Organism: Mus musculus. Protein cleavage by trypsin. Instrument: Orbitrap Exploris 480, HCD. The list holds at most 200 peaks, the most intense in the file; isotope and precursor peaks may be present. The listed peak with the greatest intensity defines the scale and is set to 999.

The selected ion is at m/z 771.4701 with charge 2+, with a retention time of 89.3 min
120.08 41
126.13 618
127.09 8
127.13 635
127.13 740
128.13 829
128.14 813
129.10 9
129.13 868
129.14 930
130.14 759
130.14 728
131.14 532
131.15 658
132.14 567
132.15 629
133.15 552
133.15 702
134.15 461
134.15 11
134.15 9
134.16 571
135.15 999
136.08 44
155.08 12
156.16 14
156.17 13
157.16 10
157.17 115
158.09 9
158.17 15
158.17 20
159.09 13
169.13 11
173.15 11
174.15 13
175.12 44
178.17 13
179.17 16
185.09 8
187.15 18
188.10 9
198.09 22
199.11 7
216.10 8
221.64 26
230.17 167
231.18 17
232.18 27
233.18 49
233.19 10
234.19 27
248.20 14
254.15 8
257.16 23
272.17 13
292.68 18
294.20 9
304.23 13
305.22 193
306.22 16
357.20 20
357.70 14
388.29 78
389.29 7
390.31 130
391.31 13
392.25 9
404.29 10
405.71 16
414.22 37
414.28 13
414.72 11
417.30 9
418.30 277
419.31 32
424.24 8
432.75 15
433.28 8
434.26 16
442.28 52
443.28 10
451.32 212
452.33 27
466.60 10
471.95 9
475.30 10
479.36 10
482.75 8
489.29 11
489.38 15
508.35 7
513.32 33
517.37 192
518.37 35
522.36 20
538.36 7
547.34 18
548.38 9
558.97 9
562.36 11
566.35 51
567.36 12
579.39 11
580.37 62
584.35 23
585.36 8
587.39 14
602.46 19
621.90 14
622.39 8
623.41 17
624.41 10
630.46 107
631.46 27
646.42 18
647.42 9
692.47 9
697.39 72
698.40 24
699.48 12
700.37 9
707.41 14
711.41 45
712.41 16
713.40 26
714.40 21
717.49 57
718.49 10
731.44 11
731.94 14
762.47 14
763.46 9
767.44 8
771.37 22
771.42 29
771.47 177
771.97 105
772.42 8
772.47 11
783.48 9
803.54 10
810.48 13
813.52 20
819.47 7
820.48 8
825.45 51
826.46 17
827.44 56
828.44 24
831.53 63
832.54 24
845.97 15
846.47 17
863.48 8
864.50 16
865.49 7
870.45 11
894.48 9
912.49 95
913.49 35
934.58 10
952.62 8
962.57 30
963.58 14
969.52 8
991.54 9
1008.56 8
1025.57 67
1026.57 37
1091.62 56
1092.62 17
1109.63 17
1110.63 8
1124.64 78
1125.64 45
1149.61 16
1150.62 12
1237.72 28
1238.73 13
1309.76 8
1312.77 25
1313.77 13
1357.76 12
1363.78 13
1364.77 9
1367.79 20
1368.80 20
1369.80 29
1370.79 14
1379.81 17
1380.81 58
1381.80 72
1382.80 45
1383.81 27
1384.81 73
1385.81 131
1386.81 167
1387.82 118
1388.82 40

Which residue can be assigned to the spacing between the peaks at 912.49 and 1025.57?
Here the gap is 113.08, a match for leucine or isoleucine (L/I) with its residue mass of 113.08.

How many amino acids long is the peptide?
8 residues long.

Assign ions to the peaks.
reporter ion 126.13; reporter ion 127.13; reporter ion 127.13; reporter ion 128.13; reporter ion 128.14; reporter ion 129.13; reporter ion 129.14; reporter ion 130.14; reporter ion 130.14; reporter ion 131.14; reporter ion 131.15; reporter ion 132.14; reporter ion 132.15; reporter ion 133.15; reporter ion 133.15; reporter ion 134.15; reporter ion 134.15; reporter ion 134.15; reporter ion 134.16; reporter ion 135.15; intact tag 305.22; intact tag 13C 306.22; a1+ 390.31; a1+ 13C 391.31; b1+ 418.30; b1+ 13C 419.31; y1+ 451.32; y1+ 13C 452.33; a2+ 489.38; b2+ 517.37; b2+ 13C 518.37; y2-H2O+ 562.36; y2+ 580.37; a3+ 602.46; b3+ 630.46; b3+ 13C 631.46; b4-H2O+ 699.48; y3+ 711.41; y3+ 13C 712.41; b4+ 717.49; b4+ 13C 718.49; precursor-H2O++ 762.47; precursor++ 771.47; precursor++ 13C 771.97; precursor++ 13C2 772.47; a5+ 803.54; b5-H2O+ 813.52; y4+ 825.45; y4+ 13C 826.46; b5+ 831.53; b5+ 13C 832.54; y5-H2O+ 894.48; y5+ 912.49; y5+ 13C 913.49; a6+ 934.58; b6+ 962.57; b6+ 13C 963.58; y6+ 1025.57; y6+ 13C 1026.57; b7+ 1091.62; b7+ 13C 1092.62; y7+ 1124.64; y7+ 13C 1125.64

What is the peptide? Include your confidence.
1) [+304.2071]-IVLSNMEK[+304.2071] - 99%